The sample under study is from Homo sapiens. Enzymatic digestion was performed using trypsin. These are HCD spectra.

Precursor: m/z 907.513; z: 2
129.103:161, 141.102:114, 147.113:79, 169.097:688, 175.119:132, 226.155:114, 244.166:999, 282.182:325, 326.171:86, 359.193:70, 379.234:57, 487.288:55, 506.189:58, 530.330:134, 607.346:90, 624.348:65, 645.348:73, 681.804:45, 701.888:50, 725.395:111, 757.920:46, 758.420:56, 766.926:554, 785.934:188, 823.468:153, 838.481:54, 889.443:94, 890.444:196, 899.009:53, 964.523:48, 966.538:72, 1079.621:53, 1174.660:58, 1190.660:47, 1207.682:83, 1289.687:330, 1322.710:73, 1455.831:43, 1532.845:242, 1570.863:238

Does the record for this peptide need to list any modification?
No modification to report.

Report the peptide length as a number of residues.
Its length is 16 residues.

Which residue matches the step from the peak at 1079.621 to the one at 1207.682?
Measured gap 128.061 versus residue mass 128.059: a match to glutamine (Q).

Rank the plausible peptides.
PALPLDQLQITHKDPK, probability 0.99

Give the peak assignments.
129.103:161 y1-H2O, 141.102:114 a2, 147.113:79 y1, 169.097:688 b2, 175.119:132 unassigned, 226.155:114 y2-H2O, 244.166:999 y2, 282.182:325 b3, 326.171:86 PLD internal, 359.193:70 y3, 379.234:57 b4, 487.288:55 y4, 506.189:58 unassigned, 530.330:134 unassigned, 607.346:90 b6, 624.348:65 y5, 645.348:73 unassigned, 681.804:45 unassigned, 701.888:50 unassigned, 725.395:111 y6, 757.920:46 y13-H2O(2+), 758.420:56 y13-NH3(2+), 766.926:554 y13(2+), 785.934:188 b14(2+), 823.468:153 y14(2+), 838.481:54 y7, 889.443:94 unassigned, 890.444:196 unassigned, 899.009:53 unassigned, 964.523:48 unassigned, 966.538:72 y8, 1079.621:53 y9, 1174.660:58 unassigned, 1190.660:47 unassigned, 1207.682:83 y10, 1289.687:330 unassigned, 1322.710:73 y11, 1455.831:43 b13, 1532.845:242 y13, 1570.863:238 b14